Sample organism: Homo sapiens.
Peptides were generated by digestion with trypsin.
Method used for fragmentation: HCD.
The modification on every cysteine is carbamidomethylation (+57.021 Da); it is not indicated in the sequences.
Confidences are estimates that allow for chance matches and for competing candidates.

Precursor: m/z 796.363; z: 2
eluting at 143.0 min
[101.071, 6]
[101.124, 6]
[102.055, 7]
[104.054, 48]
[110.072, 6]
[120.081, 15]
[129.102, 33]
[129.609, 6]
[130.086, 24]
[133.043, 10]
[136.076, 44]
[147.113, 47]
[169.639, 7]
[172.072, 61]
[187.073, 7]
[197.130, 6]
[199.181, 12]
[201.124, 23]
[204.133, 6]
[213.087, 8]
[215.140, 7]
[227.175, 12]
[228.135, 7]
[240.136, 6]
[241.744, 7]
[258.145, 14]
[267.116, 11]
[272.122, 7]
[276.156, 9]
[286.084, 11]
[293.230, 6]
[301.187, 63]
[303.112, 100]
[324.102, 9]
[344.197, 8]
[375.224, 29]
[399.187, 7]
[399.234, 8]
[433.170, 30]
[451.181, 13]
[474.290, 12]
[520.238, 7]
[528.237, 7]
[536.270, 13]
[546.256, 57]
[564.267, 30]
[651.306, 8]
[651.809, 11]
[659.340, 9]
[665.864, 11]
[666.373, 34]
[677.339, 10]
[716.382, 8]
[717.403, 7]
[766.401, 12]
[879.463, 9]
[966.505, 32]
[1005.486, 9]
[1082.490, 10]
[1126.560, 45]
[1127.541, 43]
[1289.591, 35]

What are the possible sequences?
NGMYCSLYEVVEK (99%)

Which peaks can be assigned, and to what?
102.055 -> imm. E, 104.054 -> imm. M, 129.102 -> y_1-H2O, 130.086 -> y_1-NH3, 133.043 -> imm. C(cam), 136.076 -> imm. Y, 147.113 -> y_1, 172.072 -> b_2, 201.124 -> SL internal, 258.145 -> y_2-H2O, 276.156 -> y_2, 286.084 -> b_3-NH3, 303.112 -> b_3, 324.102 -> YC internal, 375.224 -> y_3, 474.290 -> y_4, 766.401 -> y_6, 966.505 -> y_8, 1126.560 -> y_9, 1289.591 -> y_10

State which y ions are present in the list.
y1, y2, y3, y4, y6, y8, y9 and y10.